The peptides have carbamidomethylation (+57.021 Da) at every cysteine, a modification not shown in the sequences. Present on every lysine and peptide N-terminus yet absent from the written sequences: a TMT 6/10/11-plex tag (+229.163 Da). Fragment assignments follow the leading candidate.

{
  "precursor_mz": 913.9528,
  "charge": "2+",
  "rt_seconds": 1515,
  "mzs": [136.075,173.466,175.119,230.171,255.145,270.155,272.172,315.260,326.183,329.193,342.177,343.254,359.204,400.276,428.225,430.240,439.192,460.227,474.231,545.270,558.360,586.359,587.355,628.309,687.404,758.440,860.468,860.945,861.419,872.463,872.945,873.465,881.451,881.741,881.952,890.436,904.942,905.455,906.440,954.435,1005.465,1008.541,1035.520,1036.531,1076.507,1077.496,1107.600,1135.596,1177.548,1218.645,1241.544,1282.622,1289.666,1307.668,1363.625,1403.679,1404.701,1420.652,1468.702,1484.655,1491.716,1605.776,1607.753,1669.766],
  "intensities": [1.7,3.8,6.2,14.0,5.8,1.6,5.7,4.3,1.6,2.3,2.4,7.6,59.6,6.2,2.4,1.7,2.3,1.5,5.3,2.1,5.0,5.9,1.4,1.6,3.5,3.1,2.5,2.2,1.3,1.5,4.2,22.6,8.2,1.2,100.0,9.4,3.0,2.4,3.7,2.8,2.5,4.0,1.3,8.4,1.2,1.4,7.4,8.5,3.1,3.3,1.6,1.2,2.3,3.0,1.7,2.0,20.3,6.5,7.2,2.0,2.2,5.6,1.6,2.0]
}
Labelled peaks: y1 (175.12), y2 (272.17), y3 (359.20), y4 (474.23), y5 (545.27), y8 (954.44), y11 (1241.54), y13 (1484.66), b1 (343.25), b2 (400.28), b3 (586.36), b4 (687.40), b5 (758.44), b6 (873.47), b7 (1036.53), b8 (1135.60), b11 (1468.70), y2-NH3 (255.15), y3-NH3 (342.18), y6-CH4SO (628.31), y8-CH4SO (890.44), y9-CH4SO (1005.47), y10-CH4SO (1076.51), y11-CH4SO (1177.55), y12-CH4SO (1363.63), y13-CH4SO (1420.65), b10-CH4SO (1289.67), b11-CH4SO (1404.70), a1 (315.26), a3 (558.36), a7 (1008.54), a8 (1107.60), p-CH4SO^2+ (881.95), p-H2O^2+ (904.94), imm(Y) (136.08), whole tag (230.17)
Putative peptide: LGWTADYVM[Oxidation]AN[Deamidated]SPR
Conf.: 0.99
Mods: oxidation on M9 and deamidation on N11
Matched intensity: 84%
From protein: Pherophorin domain-containing protein (CHLRE_09g396100v5, A0A2K3DD77)
Location: 121-134

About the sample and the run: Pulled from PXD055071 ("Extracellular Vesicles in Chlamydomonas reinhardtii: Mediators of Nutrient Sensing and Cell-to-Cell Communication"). This one is from Chlamydomonas reinhardtii. Recorded for this sample: material: extracellular vesicles from culture medium. The protein sample was treated with trypsin for digestion. Acquisition details: instrument Orbitrap Fusion, fragmentation HCD.